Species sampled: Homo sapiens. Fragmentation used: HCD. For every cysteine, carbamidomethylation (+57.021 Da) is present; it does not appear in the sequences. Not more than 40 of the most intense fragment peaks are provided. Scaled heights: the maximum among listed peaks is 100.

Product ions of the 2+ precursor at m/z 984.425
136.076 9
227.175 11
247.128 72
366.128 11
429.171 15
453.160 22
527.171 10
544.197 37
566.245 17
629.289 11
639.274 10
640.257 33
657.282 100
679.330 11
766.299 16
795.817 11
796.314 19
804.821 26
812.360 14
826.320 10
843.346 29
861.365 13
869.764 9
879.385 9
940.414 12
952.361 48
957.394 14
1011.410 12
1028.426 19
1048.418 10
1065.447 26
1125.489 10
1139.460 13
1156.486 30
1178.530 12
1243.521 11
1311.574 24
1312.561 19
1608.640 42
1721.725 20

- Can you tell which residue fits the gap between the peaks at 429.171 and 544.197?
  The gap equals 115.026 and corresponds to aspartate (D), which has a residue mass of 115.027.

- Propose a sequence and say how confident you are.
  ANDQDIGENAQSSYDIID, firm

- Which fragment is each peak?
  657.282 b6; 247.128 y2; 1608.640 b15; 544.197 b5; 640.257 b6-NH3; 1156.486 b11; 843.346 b8; 1311.574 y12; 453.160 SSYD internal; 1721.725 b16; 1028.426 b10; 429.171 b4; 812.360 y7; 957.394 b9; 1139.460 b11-NH3; 940.414 y8; 1011.410 b10-NH3; 629.289 a6; 366.128 SYD internal; 227.175 II internal; 1243.521 b12; 826.320 b8-NH3; 1125.489 y10; 639.274 b6-H2O; 527.171 b5-NH3; 136.076 immonium Y

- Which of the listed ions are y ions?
  y2, y7, y8, y10 and y12.

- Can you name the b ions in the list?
  b4, b5, b6, b8, b9, b10, b11, b12, b15 and b16.

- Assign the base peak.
  You are looking at b6 at m/z 657.282, which corresponds to the first 6 residues (ANDQDI), charge 1+.